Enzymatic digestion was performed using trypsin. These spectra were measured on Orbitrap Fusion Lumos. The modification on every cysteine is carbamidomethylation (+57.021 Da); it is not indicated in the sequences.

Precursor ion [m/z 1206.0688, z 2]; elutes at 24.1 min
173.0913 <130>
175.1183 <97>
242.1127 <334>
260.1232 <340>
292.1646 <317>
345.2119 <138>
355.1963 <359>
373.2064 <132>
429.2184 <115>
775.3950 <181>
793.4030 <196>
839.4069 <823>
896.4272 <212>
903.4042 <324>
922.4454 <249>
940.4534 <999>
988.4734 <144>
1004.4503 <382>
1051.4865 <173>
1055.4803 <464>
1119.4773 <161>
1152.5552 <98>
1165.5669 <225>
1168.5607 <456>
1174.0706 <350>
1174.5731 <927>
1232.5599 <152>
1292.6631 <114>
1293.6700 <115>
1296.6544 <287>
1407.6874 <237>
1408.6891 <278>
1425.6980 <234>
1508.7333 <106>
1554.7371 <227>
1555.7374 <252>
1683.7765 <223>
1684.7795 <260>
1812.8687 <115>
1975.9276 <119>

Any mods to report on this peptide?
Yes, as follows: oxidation on M21.

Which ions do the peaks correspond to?
y1 +R (175.1183); y9 (903.4042); y10 +T (1004.4503); y11 +D (1119.4773); y12 +L (1232.5599); b2 +TA (173.0913); b3 +S (260.1232); b4 +I (373.2064); b7 +YKE (793.4030); b8 +E (922.4454); b9 +E (1051.4865); b11 +KL (1292.6631); b12 +D (1407.6874); b13 +T (1508.7333); b18(2+) (988.4734); y5-CH4SO (429.2184); y9-CH4SO (839.4069); y10-CH4SO (940.4534); y11-CH4SO (1055.4803); y12-CH4SO (1168.5607); y13-CH4SO (1296.6544); y14-CH4SO (1425.6980); y15-CH4SO (1554.7371); y16-CH4SO (1683.7765); b3-H2O (242.1127); b4-H2O (355.1963); b7-H2O (775.3950); a4 (345.2119); precursor-CH4SO(2+) (1174.0706); precursor-CH4SO(2+) isotope (1174.5731); b11 isotope (1293.6700); b12 isotope (1408.6891); y15-CH4SO isotope (1555.7374); y16-CH4SO isotope (1684.7795)

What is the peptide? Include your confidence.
{"TASIYKEEEKLDTPGQQGGGM[Oxidation]R": "confident, 99%"}